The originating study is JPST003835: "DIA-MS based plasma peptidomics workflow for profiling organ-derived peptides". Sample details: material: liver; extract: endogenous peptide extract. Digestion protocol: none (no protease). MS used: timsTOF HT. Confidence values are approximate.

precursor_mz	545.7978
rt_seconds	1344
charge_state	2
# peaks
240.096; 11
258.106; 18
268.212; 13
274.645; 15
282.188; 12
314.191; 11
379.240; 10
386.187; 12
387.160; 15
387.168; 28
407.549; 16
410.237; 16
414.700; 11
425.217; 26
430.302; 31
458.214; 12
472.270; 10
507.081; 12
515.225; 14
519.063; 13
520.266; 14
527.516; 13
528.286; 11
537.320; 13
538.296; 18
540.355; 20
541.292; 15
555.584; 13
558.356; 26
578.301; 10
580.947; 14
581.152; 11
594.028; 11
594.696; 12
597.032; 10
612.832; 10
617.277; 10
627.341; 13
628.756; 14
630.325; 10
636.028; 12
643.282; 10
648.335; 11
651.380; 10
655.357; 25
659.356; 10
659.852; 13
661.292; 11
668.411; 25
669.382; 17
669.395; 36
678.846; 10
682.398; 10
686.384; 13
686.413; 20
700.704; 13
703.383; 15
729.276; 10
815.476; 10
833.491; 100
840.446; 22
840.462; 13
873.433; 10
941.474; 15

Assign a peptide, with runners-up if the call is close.
1. EQFQQGKLL (prob. 0.99)

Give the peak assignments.
833.491: y7, 669.395: y6-NH3, 430.302: y4, 387.168: b3-H2O, 558.356: y5, 686.413: y6, 258.106: b2, 941.474: b8-H2O, 515.225: b4-H2O, 240.096: b2-H2O, 661.292: b5, 414.700: b7-H2O²⁺, 643.282: b5-H2O